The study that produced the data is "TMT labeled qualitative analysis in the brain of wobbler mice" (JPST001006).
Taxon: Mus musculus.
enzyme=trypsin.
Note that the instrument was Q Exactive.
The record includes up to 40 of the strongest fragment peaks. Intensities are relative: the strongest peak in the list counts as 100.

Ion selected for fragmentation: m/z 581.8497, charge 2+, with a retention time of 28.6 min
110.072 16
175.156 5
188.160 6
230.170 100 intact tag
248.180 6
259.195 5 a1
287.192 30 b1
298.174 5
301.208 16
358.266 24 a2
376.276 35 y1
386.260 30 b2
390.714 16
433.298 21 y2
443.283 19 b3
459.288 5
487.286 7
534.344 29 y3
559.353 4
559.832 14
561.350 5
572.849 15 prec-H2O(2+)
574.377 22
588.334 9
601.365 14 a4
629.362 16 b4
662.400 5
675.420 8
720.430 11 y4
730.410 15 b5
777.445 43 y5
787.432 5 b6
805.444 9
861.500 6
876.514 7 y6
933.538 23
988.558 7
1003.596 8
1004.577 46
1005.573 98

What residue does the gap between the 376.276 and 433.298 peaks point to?
Between the peaks lies a gap of 57.022, matching glycine (G), for which the residue mass is 57.021.

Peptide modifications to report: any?
Yes. Mods: a TMT 6/10/11-plex tag on the N-terminus and a TMT 6/10/11-plex tag on K7.

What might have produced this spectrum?
- (tmt)-GVGWTGK(tmt) | very high

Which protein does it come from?
Sodium- and chloride-dependent GABA transporter 1 (Slc6a1, P31648), residues 232 to 238; number of other genes with the same peptide: 1.

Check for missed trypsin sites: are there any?
There are none.

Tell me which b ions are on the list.
b1, b2, b3, b4, b5 and b6.